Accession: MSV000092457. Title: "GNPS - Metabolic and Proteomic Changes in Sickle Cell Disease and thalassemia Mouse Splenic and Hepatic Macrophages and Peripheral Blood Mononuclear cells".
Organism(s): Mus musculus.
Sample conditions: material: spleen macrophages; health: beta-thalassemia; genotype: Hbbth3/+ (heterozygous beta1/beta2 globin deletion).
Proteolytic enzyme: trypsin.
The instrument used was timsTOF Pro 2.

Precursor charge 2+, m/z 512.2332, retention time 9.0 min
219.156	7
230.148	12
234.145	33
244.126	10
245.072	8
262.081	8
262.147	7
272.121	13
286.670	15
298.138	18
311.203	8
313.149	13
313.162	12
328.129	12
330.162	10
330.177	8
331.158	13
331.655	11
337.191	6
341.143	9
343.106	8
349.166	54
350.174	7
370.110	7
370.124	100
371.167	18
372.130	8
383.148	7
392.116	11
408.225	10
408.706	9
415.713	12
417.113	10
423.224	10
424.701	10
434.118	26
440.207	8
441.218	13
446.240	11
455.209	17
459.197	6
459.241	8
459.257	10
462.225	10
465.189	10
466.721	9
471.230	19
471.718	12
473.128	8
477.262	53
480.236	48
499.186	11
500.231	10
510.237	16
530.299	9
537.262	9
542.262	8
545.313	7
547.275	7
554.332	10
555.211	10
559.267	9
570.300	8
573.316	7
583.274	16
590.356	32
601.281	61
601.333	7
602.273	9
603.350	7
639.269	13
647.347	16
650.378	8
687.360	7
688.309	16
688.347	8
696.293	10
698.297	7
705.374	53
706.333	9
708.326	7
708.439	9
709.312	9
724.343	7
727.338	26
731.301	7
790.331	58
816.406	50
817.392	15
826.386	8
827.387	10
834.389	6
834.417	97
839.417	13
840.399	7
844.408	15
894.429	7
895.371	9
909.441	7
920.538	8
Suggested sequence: (+42.01)-M(+15.99)EDIKDSK (confident)
Modified residues: acetylation on the N-terminus and oxidation on M1
Formula: C41H70N10O18S
Calculated monoisotopic mass: 1022.4590 Da
Share of listed intensity explained: 44%
Protein: Ectonucleoside triphosphate diphosphohydrolase 1 (Entpd1, P55772)
Protein positions: 1-8
Organism: Mus musculus
Measured neutral mass: 1022.452 Da
Order not fixed by the main ion series: S7-K8
Fragment matches: 234.145 [y2] | 349.166 [y3] | 477.262 [y4] | 590.356 [y5] | 705.374 [y6] | 834.417 [y7] | 434.118 [b3] | 790.331 [b6] | 331.158 [y3-H2O] | 459.257 [y4-H2O] | 573.316 [y5-NH3] | 286.670 [y5-H2O++] | 687.360 [y6-H2O] | 688.347 [y6-NH3] | 816.406 [y7-H2O] | 817.392 [y7-NH3] | 408.706 [y7-H2O++] | 370.124 [b3-CH4SO] | 480.236 [parent-CH4SO++]